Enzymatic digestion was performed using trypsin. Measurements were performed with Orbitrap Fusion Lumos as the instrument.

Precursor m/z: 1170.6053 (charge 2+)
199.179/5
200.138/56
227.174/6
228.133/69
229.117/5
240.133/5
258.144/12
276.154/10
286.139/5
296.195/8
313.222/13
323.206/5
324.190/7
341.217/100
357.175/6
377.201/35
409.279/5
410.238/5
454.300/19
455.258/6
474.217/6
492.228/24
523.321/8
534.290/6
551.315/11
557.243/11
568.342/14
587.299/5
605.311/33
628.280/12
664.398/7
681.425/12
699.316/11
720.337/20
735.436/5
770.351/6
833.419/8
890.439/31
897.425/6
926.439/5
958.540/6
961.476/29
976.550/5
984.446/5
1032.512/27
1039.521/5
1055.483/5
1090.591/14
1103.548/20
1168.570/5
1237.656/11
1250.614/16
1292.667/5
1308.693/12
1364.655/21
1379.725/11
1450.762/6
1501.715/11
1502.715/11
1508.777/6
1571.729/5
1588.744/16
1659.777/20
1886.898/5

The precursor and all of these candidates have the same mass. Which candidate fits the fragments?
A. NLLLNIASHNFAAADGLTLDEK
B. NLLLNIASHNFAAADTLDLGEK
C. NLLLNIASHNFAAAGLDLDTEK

Answer: C

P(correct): 0.99
Ion assignments: {"341.217": "b(3)", "228.133": "b(2)", "200.138": "a(2)", "377.201": "y(3)", "605.311": "y(5)", "890.439": "y(8)", "961.476": "y(9)", "1032.512": "y(10)", "492.228": "y(4)", "1364.655": "y(13)", "1659.777": "y(16)", "720.337": "y(6)", "1103.548": "y(11)", "454.300": "b(4)", "1250.614": "y(12)", "1588.744": "y(15)", "568.342": "b(5)", "1090.591": "b(10)", "313.222": "a(3)", "258.144": "y(2)-H2O", "1308.693": "b(12)", "681.425": "b(6)", "1379.725": "b(13)", "1237.656": "b(11)", "1502.715": "y(14) iso1", "551.315": "b(5)-NH3", "1501.715": "y(14)", "276.154": "y(2)", "833.419": "y(7)", "324.190": "b(3)-NH3", "664.398": "b(6)-NH3", "357.175": "AGLD internal", "474.217": "y(4)-H2O", "1450.762": "b(14)", "958.540": "b(9)-H2O", "227.174": "LL internal", "286.139": "GLD internal", "229.117": "LD internal", "976.550": "b(9)", "323.206": "b(3)-H2O", "587.299": "y(5)-H2O", "1886.898": "y(18)", "199.179": "LL-CO internal", "735.436": "b(7)-NH3", "1571.729": "y(15)-NH3"}